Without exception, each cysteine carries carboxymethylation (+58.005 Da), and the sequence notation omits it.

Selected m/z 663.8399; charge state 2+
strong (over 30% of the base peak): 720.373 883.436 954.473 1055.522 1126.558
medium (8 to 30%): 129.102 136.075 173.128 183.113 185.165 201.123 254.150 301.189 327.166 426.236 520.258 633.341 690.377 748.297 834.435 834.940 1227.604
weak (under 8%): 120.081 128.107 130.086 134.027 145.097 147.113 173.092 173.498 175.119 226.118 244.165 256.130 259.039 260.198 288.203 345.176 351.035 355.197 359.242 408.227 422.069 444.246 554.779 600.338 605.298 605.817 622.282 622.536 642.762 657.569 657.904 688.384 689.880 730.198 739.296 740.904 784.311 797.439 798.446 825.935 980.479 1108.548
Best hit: VTATAYSLCALR - 99%
Mods: only the fixed ones
Error: +0.2 ppm
Explained intensity: 67%
Cleavages seen: 11 of 11
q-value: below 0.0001
Order not shown by the fragments: none
Explained peaks: 136.08 Imm-Y, 145.10 internal TA-CO, 173.09 internal TA, 173.13 a2, 175.12 y1, 183.11 b2-H2O, 201.12 b2, 244.17 a3, 254.15 b3-H2O, 288.20 y2, 345.18 internal TATA, 355.20 b4-H2O, 359.24 y3, 426.24 b5-H2O, 444.25 b5, 520.26 y4, 554.78 y10-H2O²⁺, 605.30 y11-H2O²⁺, 633.34 y5, 720.37 y6, 883.44 y7, 954.47 y8, 1055.52 y9, 1108.55 y10-H2O, 1126.56 y10, 1227.60 y11

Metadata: Biological source: Sus scrofa. Vocal fold dECM made by NaCl lysis, nuclease and isopropanol washes, then cryomilling. Lysates run as a single stacking gel band, reduced with DTT, alkylated with iodoacetic acid, trypsin digested. Nano-LC C18 3 h gradient, Orbitrap Fusion, HCD top speed. Recorded for this sample: material: vocal fold; treatment: native (not decellularized). Enzymatic digestion was performed using trypsin. MS used: Orbitrap Fusion.